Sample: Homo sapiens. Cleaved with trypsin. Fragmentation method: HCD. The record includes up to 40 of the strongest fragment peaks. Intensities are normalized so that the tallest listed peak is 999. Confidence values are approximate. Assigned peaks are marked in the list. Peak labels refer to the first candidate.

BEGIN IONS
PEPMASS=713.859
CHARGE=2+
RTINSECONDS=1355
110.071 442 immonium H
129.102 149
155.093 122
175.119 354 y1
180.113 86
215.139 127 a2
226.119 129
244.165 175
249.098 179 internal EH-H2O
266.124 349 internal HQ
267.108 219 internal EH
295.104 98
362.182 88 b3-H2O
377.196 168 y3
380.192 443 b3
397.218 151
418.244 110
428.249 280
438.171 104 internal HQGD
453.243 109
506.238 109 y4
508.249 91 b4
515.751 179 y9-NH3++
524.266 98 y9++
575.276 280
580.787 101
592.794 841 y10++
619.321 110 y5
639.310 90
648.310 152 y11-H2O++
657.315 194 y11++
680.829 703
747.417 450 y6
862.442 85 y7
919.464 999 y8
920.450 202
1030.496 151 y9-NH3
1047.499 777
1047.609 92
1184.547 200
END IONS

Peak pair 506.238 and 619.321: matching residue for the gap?
Gap of 113.083 observed, consistent with residue mass 113.084 for leucine or isoleucine (L/I).

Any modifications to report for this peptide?
Nope.

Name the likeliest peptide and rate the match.
IEHQGDKLEMAR (very high)

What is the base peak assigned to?
At m/z 919.464: y8, corresponding to the last 8 residues (GDKLEMAR), charge 1+.

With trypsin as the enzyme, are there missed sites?
1 skipped, after K7.

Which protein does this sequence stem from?
Outer dense fiber protein 2 (ODF2, Q5BJF6), residues 638 to 649.